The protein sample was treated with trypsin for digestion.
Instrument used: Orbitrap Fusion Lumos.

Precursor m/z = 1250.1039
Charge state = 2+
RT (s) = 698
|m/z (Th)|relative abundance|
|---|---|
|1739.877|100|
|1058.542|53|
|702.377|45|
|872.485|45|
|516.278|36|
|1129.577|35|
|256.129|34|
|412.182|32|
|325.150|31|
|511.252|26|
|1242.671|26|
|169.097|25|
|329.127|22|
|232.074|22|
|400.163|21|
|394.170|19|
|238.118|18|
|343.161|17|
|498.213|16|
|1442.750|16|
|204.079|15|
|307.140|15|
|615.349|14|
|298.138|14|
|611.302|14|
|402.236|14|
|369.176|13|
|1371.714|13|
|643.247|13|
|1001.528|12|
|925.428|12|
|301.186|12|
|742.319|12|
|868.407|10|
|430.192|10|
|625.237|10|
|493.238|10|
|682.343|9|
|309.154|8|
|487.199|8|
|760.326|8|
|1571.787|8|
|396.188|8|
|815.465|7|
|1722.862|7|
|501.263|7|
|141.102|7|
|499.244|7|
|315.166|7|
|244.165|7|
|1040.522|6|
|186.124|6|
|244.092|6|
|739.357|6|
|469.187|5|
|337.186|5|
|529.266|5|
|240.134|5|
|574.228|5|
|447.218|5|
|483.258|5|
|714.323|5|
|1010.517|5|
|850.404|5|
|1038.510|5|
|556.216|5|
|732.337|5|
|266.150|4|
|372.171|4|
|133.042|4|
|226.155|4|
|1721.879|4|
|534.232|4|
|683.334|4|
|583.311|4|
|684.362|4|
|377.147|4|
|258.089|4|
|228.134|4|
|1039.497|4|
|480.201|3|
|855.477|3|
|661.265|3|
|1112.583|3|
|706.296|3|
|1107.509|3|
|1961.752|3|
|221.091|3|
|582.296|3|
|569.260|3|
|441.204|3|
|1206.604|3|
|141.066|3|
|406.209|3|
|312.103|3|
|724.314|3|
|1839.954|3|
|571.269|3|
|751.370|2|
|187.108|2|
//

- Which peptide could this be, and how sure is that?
  1. C(+57.02)APASSSVPAEAELAGEGISVNTGPK (99%)

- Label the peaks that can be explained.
  244.165: y2+ +PK; 301.186: y3+ +G; 402.236: y4+ +T; 516.278: y5+ +N; 615.349: y6+ +V; 702.377: y7+ +S; 815.465: y8+ +I; 872.485: y9+ +G; 1001.528: y10+ +E; 1058.542: y11+ +G; 1129.577: y12+ +A; 1242.671: y13+ +L; 1371.714: y14+ +E; 1442.750: y15+ +A; 1571.787: y16+ +E; 1739.877: y18+ +PA; 232.074: b2+ +C(+57.02)A; 329.127: b3+ +P; 400.163: b4+ +A; 487.199: b5+ +S; 574.228: b6+ +S; 661.265: b7+ +S; 760.326: b8+ +V; 226.155: y2-H2O+; 499.244: y5-NH3+; 684.362: y7-H2O+; 1040.522: y11-H2O+; 1721.879: y18-H2O+; 1722.862: y18-NH3+; 469.187: b5-H2O+; 556.216: b6-H2O+; 643.247: b7-H2O+; 742.319: b8-H2O+; 133.042: a1+; 204.079: a2+; 372.171: a4+; 732.337: a8+; 141.102: AP-CO internal; 169.097: AP internal; 187.108: SV internal; 238.118: PAS-H2O internal; 240.134: APA internal; 244.092: GEG internal; 256.129: PAS internal; 298.138: PAE internal; 315.166: VNT internal; 343.161: PASS internal; 369.176: PAEA internal; 430.192: PASSS internal; 611.302: PAEAEL internal